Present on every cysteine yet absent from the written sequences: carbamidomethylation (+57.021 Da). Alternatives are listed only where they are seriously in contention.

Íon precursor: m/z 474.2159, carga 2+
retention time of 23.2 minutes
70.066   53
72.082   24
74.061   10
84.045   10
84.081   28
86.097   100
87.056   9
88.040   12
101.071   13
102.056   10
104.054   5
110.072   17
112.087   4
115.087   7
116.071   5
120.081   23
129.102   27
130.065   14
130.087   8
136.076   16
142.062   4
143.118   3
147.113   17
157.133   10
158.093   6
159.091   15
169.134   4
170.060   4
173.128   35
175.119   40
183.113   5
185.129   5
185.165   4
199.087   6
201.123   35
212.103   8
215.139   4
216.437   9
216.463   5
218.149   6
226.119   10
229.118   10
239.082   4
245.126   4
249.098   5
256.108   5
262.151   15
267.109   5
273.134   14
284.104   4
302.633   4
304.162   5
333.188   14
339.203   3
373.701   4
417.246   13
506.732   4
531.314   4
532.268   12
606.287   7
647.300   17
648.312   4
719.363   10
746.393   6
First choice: NWDDIER, probability 0.99
Modified residues: none
Elemental formula: C40H58N12O15
Theoretical neutral mass: 946.4145 Da
Bond coverage: 5 of 6
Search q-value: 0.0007
Source protein: Actin (EmuJ_000916000, A0A068YDZ6)
Organism: Echinococcus multilocularis
Residues the ladder does not order: N1-W2
Interpreted peaks:
* 175.119 = y1
* 304.162 = y2
* 417.246 = y3
* 532.268 = y4
* 647.300 = y5
* 158.093 = y1-NH3
* 284.104 = b2-NH3
* 87.056 = a1
* 273.134 = a2
* 84.045 = E-H2O immonium
* 86.097 = L/I immonium
* 88.040 = D immonium
* 102.056 = E immonium
* 112.087 = R-NH3 immonium
* 159.091 = W immonium

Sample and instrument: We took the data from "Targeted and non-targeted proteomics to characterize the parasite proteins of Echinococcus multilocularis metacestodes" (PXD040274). Sampled organism(s): Echinococcus multilocularis. Conditions of this sample: material: metacestode vesicle tissue; method: nanoLC C18, Q Exactive, data-dependent label-free. Enzyme: trypsin. The peptide ions were fragmented by HCD.